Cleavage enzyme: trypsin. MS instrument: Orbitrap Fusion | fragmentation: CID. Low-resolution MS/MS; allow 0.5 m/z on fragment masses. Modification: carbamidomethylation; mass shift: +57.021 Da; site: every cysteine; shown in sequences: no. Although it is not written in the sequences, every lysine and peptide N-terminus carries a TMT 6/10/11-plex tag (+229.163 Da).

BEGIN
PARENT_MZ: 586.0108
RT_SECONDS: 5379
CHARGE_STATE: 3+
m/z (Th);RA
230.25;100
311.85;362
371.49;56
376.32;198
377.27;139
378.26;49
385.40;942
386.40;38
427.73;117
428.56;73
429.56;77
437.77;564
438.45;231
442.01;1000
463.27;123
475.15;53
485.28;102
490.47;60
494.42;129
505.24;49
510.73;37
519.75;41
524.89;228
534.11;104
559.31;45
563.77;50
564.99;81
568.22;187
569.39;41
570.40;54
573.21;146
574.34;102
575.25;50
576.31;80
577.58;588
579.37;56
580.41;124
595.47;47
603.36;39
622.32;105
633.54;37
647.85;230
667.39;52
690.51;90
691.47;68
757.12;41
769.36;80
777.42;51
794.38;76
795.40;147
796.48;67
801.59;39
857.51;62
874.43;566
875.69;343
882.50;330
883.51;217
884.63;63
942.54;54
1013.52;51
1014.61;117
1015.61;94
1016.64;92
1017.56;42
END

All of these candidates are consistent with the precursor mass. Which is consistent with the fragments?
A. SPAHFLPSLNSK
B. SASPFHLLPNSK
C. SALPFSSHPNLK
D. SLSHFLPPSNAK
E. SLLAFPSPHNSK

The answer is SPAHFLPSLNSK, option A. Matches (b and y ions) = 19 for A, 9 for B, 6 for C, 3 for D and 5 for E.

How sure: confident, 99%
Ions assigned: b4²⁺ = 311.85, y1 = 376.32, b5²⁺ = 385.40, y6²⁺ = 437.77, b6²⁺ = 442.01, y2 = 463.27, b3 = 485.28, b7²⁺ = 490.47, y7²⁺ = 494.42, b8-H2O²⁺ = 524.89, b8²⁺ = 534.11, y8²⁺ = 568.22, b4 = 622.32, b10²⁺ = 647.85, y4 = 690.51, b5 = 769.36, y5 = 777.42, y6-NH3 = 857.51, y6 = 874.43, b6 = 882.50, b6 13C = 883.51